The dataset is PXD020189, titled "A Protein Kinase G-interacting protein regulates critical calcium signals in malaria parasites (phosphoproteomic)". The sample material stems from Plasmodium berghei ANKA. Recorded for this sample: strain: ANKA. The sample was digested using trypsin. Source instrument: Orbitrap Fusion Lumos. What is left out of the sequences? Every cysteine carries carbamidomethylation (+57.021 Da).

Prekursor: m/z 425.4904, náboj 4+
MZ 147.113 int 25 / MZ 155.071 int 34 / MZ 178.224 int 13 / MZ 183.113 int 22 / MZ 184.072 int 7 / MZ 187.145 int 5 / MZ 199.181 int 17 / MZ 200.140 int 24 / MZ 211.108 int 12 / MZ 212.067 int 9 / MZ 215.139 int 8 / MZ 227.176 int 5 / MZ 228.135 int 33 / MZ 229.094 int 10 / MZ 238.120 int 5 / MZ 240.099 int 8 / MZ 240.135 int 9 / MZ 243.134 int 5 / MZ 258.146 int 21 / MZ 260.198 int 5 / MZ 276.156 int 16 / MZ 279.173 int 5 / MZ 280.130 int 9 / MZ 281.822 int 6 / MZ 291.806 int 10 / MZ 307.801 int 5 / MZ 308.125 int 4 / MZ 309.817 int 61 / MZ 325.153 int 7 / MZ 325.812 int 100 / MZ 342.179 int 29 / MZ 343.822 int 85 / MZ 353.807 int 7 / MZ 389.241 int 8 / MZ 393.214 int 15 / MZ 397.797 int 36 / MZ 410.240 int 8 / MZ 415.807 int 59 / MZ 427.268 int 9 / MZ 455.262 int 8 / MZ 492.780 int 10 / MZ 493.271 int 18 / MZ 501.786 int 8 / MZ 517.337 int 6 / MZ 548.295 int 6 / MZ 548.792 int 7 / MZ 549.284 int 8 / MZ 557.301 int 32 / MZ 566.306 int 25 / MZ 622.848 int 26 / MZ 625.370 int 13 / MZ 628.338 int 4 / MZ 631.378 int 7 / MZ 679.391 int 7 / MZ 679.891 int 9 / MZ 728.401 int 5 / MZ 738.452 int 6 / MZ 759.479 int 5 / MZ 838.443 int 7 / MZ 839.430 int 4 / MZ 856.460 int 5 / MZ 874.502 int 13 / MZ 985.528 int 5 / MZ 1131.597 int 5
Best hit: LNNLIEQDKNKIEK - almost certain, 99%
Molecular formula: C73H127N21O25 | Calculated mass: 1697.9312 Da | Precursor mass error: +0.8 ppm | Intensity explained: 37% | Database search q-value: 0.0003 | From protein: Structural maintenance of chromosomes protein 1, putative (PBANKA_0917500, A0A509APU6) | Organism: Plasmodium berghei | Order not shown by the fragments: L1-N2
Ion assignments:
- y1, 147.11
- y2, 276.16
- y3, 389.24
- y4, 517.34
- y5, 631.38
- y6, 759.48
- y7, 874.50
- y8^2, 501.79
- y9, 1131.60
- y9^2, 566.31
- y10^2, 622.85
- y11^2, 679.39
- b2, 228.14
- b3, 342.18
- b4, 455.26
- y2-H2O, 258.15
- y8-NH3, 985.53
- y8-H2O^2, 492.78
- y8-NH3^2, 493.27
- y9-H2O^2, 557.30
- b2-NH3, 211.11
- b3-NH3, 325.15
- a2, 200.14
- a4, 427.27
- y11^2 iso1, 679.89